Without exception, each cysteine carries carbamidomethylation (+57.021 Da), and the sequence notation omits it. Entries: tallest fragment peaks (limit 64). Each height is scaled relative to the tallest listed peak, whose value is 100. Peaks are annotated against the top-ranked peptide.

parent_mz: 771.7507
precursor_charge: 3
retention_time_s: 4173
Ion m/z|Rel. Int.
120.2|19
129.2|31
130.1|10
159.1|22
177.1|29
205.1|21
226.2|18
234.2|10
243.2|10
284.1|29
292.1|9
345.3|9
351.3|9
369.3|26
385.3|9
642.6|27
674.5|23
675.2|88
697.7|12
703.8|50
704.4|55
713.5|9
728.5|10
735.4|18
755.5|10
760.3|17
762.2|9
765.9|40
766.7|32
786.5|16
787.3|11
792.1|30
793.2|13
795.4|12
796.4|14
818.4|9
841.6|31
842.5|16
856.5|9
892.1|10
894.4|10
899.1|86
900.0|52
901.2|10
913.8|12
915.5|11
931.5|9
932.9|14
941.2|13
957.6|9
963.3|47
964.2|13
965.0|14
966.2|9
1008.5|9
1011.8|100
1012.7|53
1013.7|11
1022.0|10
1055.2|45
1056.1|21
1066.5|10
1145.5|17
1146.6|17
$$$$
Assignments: 120.2 imm F | 159.1 imm W | 177.1 a2 | 205.1 b2 | 292.1 b3 | 385.3 y3 | 642.6 y16³⁺ or y5 | 675.2 y17³⁺ | 703.8 y18³⁺ | 735.4 y12²⁺ | 755.5 b13-H2O²⁺ | 765.9 parent-H2O³⁺ | 786.5 y7 | 792.1 y13²⁺ | 841.6 y14²⁺ | 899.1 y15²⁺ | 915.5 y8 | 963.3 y16²⁺ | 965.0 b17²⁺ | 1011.8 y17²⁺ | 1022.0 b18²⁺ | 1055.2 y18²⁺
Ranked matches:
* GFSPKDVLVRWLQ[Deamidated]GSQELPR, 95%
Elemental formula: C105H165N29O30; Monoisotopic mass: 2312.2277 Da; Precursor error: +1.1 ppm; Matched intensity: 51%; Cleavages seen: 11 of 19; Order taken from the database: G1-F2, V9-L12, G14-E17, P19-R20

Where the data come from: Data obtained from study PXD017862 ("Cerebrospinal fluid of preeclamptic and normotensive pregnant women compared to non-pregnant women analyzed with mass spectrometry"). The sample is from Homo sapiens. Experimental condition: material: cerebrospinal fluid; clinical group: non-pregnant. Proteins were proteolysed with trypsin. Instrument = Orbitrap Fusion Lumos; fragmentation = HCD. MS2 resolution: low (0.5 m/z tolerance).